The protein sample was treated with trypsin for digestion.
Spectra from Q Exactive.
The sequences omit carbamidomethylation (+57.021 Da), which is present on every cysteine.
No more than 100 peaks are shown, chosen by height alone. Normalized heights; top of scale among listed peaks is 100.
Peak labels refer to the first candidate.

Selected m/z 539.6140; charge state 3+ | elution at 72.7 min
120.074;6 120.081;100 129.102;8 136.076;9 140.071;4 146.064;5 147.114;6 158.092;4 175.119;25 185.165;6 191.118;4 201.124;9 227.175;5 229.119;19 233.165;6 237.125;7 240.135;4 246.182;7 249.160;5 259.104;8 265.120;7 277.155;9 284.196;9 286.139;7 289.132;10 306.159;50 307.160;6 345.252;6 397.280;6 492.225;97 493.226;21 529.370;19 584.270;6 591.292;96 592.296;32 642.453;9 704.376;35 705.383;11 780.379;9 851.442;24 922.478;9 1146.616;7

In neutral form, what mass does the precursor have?
Mass (neutral) 1615.820 Da, computed as (m/z − 1.00728) × 3.

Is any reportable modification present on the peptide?
Nope.

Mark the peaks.
175.119 = y_1, 306.159 = y_2, 492.225 = y_4, 591.292 = y_5, 704.376 = y_6, 851.442 = y_7, 922.478 = y_8, 158.092 = y_1-NH3, 289.132 = y_2-NH3, 237.125 = int. TY-CO, 249.160 = int. YL-CO, 265.120 = int. TY, 277.155 = int. YL, 284.196 = int. LVA, 286.139 = int. VGE, 120.081 = imm F, 136.076 = imm Y, 307.160 = y_2 13C, 493.226 = y_4 13C, 592.296 = y_5 13C, 705.383 = y_6 13C

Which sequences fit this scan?
#1 MSTYLVAFIVGEMR (prob. 99%)

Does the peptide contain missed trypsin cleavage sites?
None present.

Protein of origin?
Leucyl-cystinyl aminopeptidase (Lnpep, Q8C129), residues 354 to 367.